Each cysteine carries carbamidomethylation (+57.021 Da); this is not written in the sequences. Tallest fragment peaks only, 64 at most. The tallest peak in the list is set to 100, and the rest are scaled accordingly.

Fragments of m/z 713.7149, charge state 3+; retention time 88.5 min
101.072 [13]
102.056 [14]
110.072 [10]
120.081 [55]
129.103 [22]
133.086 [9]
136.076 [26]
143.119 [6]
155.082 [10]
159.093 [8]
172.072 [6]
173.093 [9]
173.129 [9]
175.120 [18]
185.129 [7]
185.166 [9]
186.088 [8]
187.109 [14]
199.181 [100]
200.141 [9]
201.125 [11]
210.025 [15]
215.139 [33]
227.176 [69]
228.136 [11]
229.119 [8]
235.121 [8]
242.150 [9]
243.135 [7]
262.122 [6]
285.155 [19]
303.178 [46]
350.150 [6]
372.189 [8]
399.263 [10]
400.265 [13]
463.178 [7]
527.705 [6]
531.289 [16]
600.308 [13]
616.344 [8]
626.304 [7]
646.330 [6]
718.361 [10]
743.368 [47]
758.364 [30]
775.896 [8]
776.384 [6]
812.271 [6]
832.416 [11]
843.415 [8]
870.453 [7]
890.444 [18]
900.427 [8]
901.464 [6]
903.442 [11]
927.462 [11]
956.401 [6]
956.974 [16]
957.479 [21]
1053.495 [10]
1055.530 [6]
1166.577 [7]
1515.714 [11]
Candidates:
1. IIINGLPHDLYFPDIDQR	99%
Monoisotopic mass: 2138.1160 Da
Mass error: +3.2 ppm
Explained intensity: 64%
Bonds covered: 11 of 17
From protein: Small ribosomal subunit protein uS9c (AXG93_3437s1000, A0A176W0Q6)
Location: 186-203
Species: Marchantia polymorpha
Measured neutral mass: 2138.123 Da
Order not shown by the fragments: G5-L6, P7-D9, P13-D14, I15-D16
Peak annotations:
immonium Q 101.072
immonium H 110.072
immonium F 120.081
immonium Y 136.076
internal NG 172.072
y(1) 175.120
a(2) 199.181
internal IN-CO 200.141
internal DL-CO 201.125
b(2) 227.176
internal IN 228.136
internal DL 229.119
internal PH 235.121
internal ING 285.155
y(2) 303.178
y(6)++ 372.189
y(4) 531.289
b(11)-H2O++ 616.344
y(6) 743.368
y(12)++ 758.364
y(14)++ 843.415
y(7) 890.444
y(15)++ 900.427
y(16)++ 956.974
y(16)++ 13C 957.479
y(8) 1053.495
y(9) 1166.577
y(12) 1515.714

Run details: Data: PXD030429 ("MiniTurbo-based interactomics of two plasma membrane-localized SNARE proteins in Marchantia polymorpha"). Taxon: Marchantia polymorpha. The peptides result from digestion with trypsin. Spectra from Q Exactive, fragmentation method HCD.